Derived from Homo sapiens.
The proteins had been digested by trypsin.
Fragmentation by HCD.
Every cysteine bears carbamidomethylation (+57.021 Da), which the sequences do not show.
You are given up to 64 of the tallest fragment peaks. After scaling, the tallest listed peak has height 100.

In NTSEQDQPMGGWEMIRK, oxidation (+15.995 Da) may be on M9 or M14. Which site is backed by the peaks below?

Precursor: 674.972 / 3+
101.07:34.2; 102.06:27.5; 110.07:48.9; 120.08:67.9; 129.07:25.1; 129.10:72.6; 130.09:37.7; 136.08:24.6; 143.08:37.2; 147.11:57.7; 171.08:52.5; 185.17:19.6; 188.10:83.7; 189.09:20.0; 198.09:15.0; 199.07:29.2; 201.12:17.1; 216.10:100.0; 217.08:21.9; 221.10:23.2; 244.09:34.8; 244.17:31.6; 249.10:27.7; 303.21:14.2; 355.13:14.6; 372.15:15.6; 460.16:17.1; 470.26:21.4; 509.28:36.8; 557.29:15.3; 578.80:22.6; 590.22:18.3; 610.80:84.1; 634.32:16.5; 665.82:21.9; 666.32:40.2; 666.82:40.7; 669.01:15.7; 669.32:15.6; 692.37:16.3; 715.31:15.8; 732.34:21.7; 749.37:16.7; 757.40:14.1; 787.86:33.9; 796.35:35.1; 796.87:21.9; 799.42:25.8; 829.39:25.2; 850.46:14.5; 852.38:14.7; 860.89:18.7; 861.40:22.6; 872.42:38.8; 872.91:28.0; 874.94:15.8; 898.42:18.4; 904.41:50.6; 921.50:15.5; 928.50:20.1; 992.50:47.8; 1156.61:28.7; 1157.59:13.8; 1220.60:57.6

Site = M14; peptide = NTSEQDQPMGGWEM(+15.99)IRK. Ion evidence (y5 at 692.37 and y8 at 992.50) fits M14, not M9.

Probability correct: 98%
Labelled peaks:
ion	m/z
immonium Q	101.07
immonium E	102.06
y1-18	129.10
y1-17	130.09
y1	147.11
a2	188.10
b2-18	198.09
b2-17	199.07
b2	216.10
y2	303.21
int. QDQ	372.15
int. SEQD	460.16
y10-64(2+)	578.80
y10(2+)	610.80
y11-18(2+)	665.82
y11-17(2+)	666.32
y11-17(2+) 13C	666.82
y5	692.37
y12(2+)	732.34
y13-17(2+)	787.86
y14-17(2+)	852.38
y14(2+)	860.89
y15(2+)	904.41
y8-64	928.50
y8	992.50
y10	1220.60